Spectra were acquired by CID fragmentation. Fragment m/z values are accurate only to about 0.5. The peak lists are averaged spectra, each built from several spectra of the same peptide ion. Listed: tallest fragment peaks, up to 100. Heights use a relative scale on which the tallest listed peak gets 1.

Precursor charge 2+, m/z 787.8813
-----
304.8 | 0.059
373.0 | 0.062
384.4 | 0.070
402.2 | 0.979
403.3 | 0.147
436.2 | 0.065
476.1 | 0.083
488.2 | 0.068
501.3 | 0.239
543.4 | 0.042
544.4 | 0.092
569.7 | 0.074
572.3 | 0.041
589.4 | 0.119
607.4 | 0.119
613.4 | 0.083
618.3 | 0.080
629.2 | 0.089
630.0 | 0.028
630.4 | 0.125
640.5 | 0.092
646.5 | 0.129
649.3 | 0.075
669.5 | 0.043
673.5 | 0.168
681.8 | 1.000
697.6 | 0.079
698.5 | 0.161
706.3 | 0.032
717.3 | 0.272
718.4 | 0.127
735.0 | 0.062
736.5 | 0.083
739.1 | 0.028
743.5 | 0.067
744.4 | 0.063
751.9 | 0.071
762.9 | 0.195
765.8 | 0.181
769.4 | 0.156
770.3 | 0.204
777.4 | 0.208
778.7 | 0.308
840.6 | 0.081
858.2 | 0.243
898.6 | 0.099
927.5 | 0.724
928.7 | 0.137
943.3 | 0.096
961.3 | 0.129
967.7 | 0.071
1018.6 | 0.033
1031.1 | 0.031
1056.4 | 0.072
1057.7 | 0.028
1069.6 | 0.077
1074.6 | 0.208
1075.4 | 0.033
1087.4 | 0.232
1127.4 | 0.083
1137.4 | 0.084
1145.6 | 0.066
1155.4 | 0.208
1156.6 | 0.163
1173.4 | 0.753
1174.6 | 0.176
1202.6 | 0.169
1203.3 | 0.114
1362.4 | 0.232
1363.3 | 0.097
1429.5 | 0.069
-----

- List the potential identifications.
  LVC(+57.02)DC(+57.02)PISEVPSAK [very high, 99%]

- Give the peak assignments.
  [(373.0, "b3"), (402.2, "y4"), (403.3, "y4 M+1"), (488.2, "b4"), (501.3, "y5"), (544.4, "y10++"), (630.4, "y6"), (681.8, "y12++"), (717.3, "y7 or a6"), (778.7, "p-H2O++"), (858.2, "b7"), (927.5, "y9"), (1056.4, "b9-H2O"), (1069.6, "y10-H2O"), (1074.6, "b9"), (1075.4, "b9 M+1"), (1087.4, "y10"), (1145.6, "a10"), (1155.4, "b10-H2O"), (1156.6, "b10-H2O M+1"), (1173.4, "b10"), (1174.6, "b10 M+1"), (1202.6, "y11"), (1362.4, "y12"), (1363.3, "y12 M+1")]

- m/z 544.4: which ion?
  m/z 544.4 is y10++: the last 10 residues (CPISEVPSAK), charge 2+.